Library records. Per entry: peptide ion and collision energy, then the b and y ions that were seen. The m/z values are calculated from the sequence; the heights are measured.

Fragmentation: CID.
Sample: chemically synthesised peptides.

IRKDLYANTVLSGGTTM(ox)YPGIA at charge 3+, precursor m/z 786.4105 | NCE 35
1001.009 / 1.000 (b18^2+) | 1078.046 / 0.400 (b20^2+) | 919.477 / 0.146 (b17^2+) | 357.213 / 0.102 (y4) | 644.375 / 0.082 (b11^2+)
1134.588 / 0.053 (b21^2+) | 1070.482 / 0.040 (y11) | 587.833 / 0.034 (b10^2+) | 687.891 / 0.032 (b12^2+) | 520.277 / 0.027 (y5)
744.912 / 0.027 (b14^2+) | 983.450 / 0.025 (y10) | 845.960 / 0.022 (b16^2+) | 1183.566 / 0.022 (y12) | 716.401 / 0.015 (b13^2+)
768.360 / 0.013 (y7) | 538.298 / 0.009 (b9^2+) | 430.753 / 0.009 (b7^2+) | 795.436 / 0.008 (b15^2+) | 626.398 / 0.007 (b5)
860.499 / 0.006 (b7) | 487.775 / 0.005 (b8^2+) | 926.429 / 0.005 (y9) | 1049.536 / 0.004 (b19^2+) | 1044.520 / 0.004 (y20^2+)
395.235 / 0.004 (b6^2+) | 1282.635 / 0.003 (y13) | 513.314 / 0.003 (b4) | 667.312 / 0.003 (y6) | 974.542 / 0.003 (b8)
1174.658 / 0.002 (b10) | 869.407 / 0.002 (y8) | 270.192 / 0.002 (b2) | 789.462 / 0.002 (b6) | 1383.682 / 0.002 (y14)
1075.589 / 0.001 (b9) | 260.160 / 0.001 (y3) | 1568.762 / 0.001 (y16) | 1497.725 / 0.001 (y15) | 313.703 / 0.001 (b5^2+)
1287.742 / 0.001 (b11) | 1731.826 / 0.001 (y17) | 1122.570 / 0.001 (y21^2+) | 398.287 / 0.001 (b3) | 1488.817 / 0.001 (b14)
1431.795 / 0.001 (b13)

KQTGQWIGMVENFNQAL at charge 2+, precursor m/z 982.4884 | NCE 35
842.452 / 1.000 (b7) | 916.941 / 0.862 (b16^2+) | 881.422 / 0.647 (b15^2+) | 1129.582 / 0.631 (b10) | 1122.525 / 0.547 (y10)
1030.514 / 0.449 (b9) | 1258.625 / 0.320 (b11) | 934.463 / 0.306 (y8) | 899.473 / 0.296 (b8) | 729.368 / 0.270 (b6)
835.394 / 0.261 (y7) | 1235.609 / 0.212 (y11) | 1519.736 / 0.182 (b13) | 706.352 / 0.133 (y6) | 1421.688 / 0.114 (y12)
1372.668 / 0.103 (b12) | 1633.779 / 0.095 (b14) | 543.289 / 0.094 (b5) | 817.393 / 0.085 (b14^2+) | 1065.503 / 0.058 (y9)
445.241 / 0.056 (y4) | 1707.816 / 0.039 (y15) | 760.372 / 0.039 (b13^2+) | 592.309 / 0.038 (y5) | 1606.768 / 0.030 (y14)
415.230 / 0.016 (b4) | 358.208 / 0.015 (b3) | 331.198 / 0.013 (y3) | 1549.747 / 0.011 (y13) | 565.295 / 0.004 (b10^2+)
1835.875 / 0.002 (y16) | 450.240 / 0.002 (b8^2+)

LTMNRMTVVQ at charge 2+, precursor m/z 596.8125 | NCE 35
1046.549 / 1.000 (b9) | 947.480 / 0.997 (b8) | 246.145 / 0.507 (y2) | 848.412 / 0.286 (b7) | 523.778 / 0.251 (b9^2+)
474.244 / 0.130 (b8^2+) | 489.747 / 0.110 (y8^2+) | 747.364 / 0.109 (b6) | 345.213 / 0.104 (y3) | 978.486 / 0.097 (y8)
616.324 / 0.079 (b5) | 446.261 / 0.073 (y4) | 577.301 / 0.071 (y5) | 540.270 / 0.050 (y9^2+) | 847.445 / 0.044 (y7)
460.222 / 0.032 (b4) | 733.403 / 0.030 (y6) | 215.139 / 0.022 (b2) | 346.180 / 0.016 (b3) | 1079.534 / 0.009 (y9)
424.226 / 0.009 (y7^2+) | 424.710 / 0.009 (b7^2+) | 367.205 / 0.006 (y6^2+) | 374.186 / 0.006 (b6^2+)

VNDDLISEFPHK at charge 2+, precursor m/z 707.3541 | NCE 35
744.367 / 1.000 (y6) | 857.452 / 0.500 (y7) | 528.293 / 0.330 (y4) | 381.224 / 0.285 (y3) | 657.336 / 0.240 (y5)
657.820 / 0.240 (y11^2+) | 670.341 / 0.234 (b6) | 557.257 / 0.203 (b5) | 1200.589 / 0.187 (y10) | 1267.595 / 0.149 (b11)
970.536 / 0.143 (y8) | 444.173 / 0.120 (b4) | 1033.484 / 0.117 (b9) | 600.798 / 0.104 (y10^2+) | 1085.563 / 0.099 (y9)
886.415 / 0.083 (b8) | 543.285 / 0.078 (y9^2+) | 329.146 / 0.054 (b3) | 284.172 / 0.050 (y2) | 429.229 / 0.032 (y7^2+)
634.301 / 0.030 (b11^2+) | 757.373 / 0.030 (b7) | 1130.536 / 0.021 (b10) | 214.119 / 0.018 (b2) | 1314.632 / 0.006 (y11)

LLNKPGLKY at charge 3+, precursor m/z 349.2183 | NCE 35
410.240 / 1.000 (y7^2+) | 466.782 / 0.317 (y8^2+) | 227.175 / 0.117 (b2) | 577.334 / 0.050 (y5) | 289.171 / 0.019 (y5^2+)
182.081 / 0.013 (y1) | 480.282 / 0.005 (y4) | 310.176 / 0.004 (y2) | 341.218 / 0.002 (b3) | 469.313 / 0.002 (b4)
705.429 / 0.002 (y6) | 423.260 / 0.002 (y3) | 432.787 / 0.001 (b8^2+) | 283.687 / 0.001 (b5^2+) | 353.218 / 0.001 (y6^2+)
623.388 / 0.001 (b6) | 312.197 / 0.001 (b6^2+) | 736.472 / 0.001 (b7) | 235.160 / 0.001 (b4^2+) | 819.472 / 0.001 (y7)

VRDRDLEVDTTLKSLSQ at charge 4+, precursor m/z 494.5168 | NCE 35
610.330 / 1.000 (b16^3+) | 581.320 / 0.920 (b15^3+) | 610.822 / 0.897 (y11^2+) | 650.828 / 0.434 (b11^2+) | 707.370 / 0.390 (b12^2+)
642.332 / 0.335 (b5) | 562.320 / 0.306 (y5) | 675.404 / 0.232 (y6) | 600.304 / 0.209 (b10^2+) | 234.108 / 0.124 (y2)
549.781 / 0.116 (b9^2+) | 147.076 / 0.069 (y1) | 338.205 / 0.055 (y6^2+) | 814.934 / 0.052 (b14^2+) | 434.221 / 0.046 (b11^3+)
434.225 / 0.046 (y4) | 400.539 / 0.045 (b10^3+) | 388.729 / 0.044 (y7^2+) | 771.418 / 0.040 (b13^2+) | 514.614 / 0.039 (b13^3+)
439.253 / 0.034 (y8^2+) | 667.364 / 0.030 (y12^2+) | 471.916 / 0.030 (b12^3+) | 321.670 / 0.025 (b5^2+) | 442.733 / 0.023 (b7^2+)
776.451 / 0.022 (y7) | 371.204 / 0.018 (b3) | 546.301 / 0.012 (y10^2+) | 625.997 / 0.012 (y16^3+) | 527.305 / 0.012 (b4)
366.856 / 0.009 (b9^3+) | 871.476 / 0.005 (b15^2+) | 877.499 / 0.003 (y8) | 256.177 / 0.002 (b2) | 347.193 / 0.002 (y3)
884.458 / 0.002 (b7) | 264.156 / 0.002 (b4^2+) | 378.212 / 0.002 (b6^2+) | 755.416 / 0.001 (b6) | 186.106 / 0.001 (b3^2+)
328.514 / 0.001 (b8^3+) | 992.526 / 0.001 (y9) | 860.442 / 0.001 (y15^2+) | 914.992 / 0.001 (b16^2+) | 252.477 / 0.001 (b6^3+)

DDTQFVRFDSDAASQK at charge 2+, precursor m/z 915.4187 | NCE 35
800.392 / 1.000 (y14^2+) | 857.905 / 0.387 (y15^2+) | 1326.560 / 0.338 (b11) | 1124.501 / 0.330 (b9) | 1124.533 / 0.330 (y10)
504.278 / 0.217 (y5) | 706.304 / 0.195 (b6) | 706.337 / 0.195 (y7) | 1468.634 / 0.145 (b13) | 1397.597 / 0.073 (b12)
1683.724 / 0.059 (b15) | 862.405 / 0.058 (b7) | 1555.666 / 0.057 (b14) | 362.203 / 0.050 (y3) | 1009.474 / 0.047 (b8)
505.241 / 0.043 (b8^2+) | 968.432 / 0.043 (y9) | 1211.533 / 0.037 (b10) | 821.364 / 0.027 (y8) | 433.241 / 0.025 (y4)
699.302 / 0.023 (b12^2+) | 607.236 / 0.021 (b5) | 685.839 / 0.019 (y12^2+) | 842.366 / 0.018 (b15^2+) | 619.305 / 0.018 (y6)
778.337 / 0.017 (b14^2+) | 1223.601 / 0.016 (y11) | 1370.670 / 0.015 (y12) | 749.868 / 0.015 (y13^2+) | 734.821 / 0.009 (b13^2+)
663.784 / 0.009 (b11^2+) | 460.167 / 0.008 (b4) | 275.171 / 0.008 (y2) | 562.754 / 0.007 (b9^2+) | 562.770 / 0.007 (y10^2+)
612.304 / 0.006 (y11^2+) | 606.270 / 0.005 (b10^2+) | 332.109 / 0.003 (b3) | 1498.729 / 0.002 (y13) | 411.185 / 0.001 (y8^2+)

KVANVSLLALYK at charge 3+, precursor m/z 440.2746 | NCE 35
494.297 / 1.000 (y4) | 607.381 / 0.960 (y5) | 720.465 / 0.733 (y6) | 413.251 / 0.691 (b4) | 413.263 / 0.691 (b8^2+)
404.252 / 0.605 (y7^2+) | 512.319 / 0.582 (b5) | 300.179 / 0.560 (b6^2+) | 423.260 / 0.388 (y3) | 712.435 / 0.369 (b7)
304.194 / 0.310 (y5^2+) | 360.736 / 0.278 (y6^2+) | 599.351 / 0.246 (b6) | 310.176 / 0.211 (y2) | 356.721 / 0.206 (b7^2+)
807.497 / 0.176 (y7) | 586.856 / 0.166 (b11^2+) | 448.782 / 0.152 (b9^2+) | 505.324 / 0.142 (b10^2+) | 595.861 / 0.043 (y11^2+)
256.663 / 0.040 (b5^2+) | 247.652 / 0.038 (y4^2+) | 147.113 / 0.035 (y1) | 299.208 / 0.030 (b3) | 825.519 / 0.028 (b8)
453.787 / 0.023 (y8^2+) | 228.171 / 0.011 (b2) | 896.556 / 0.011 (b9) | 1009.640 / 0.003 (b10) | 212.134 / 0.002 (y3^2+)
150.108 / 0.001 (b3^2+) | 906.566 / 0.001 (y8) | 207.129 / 0.001 (b4^2+)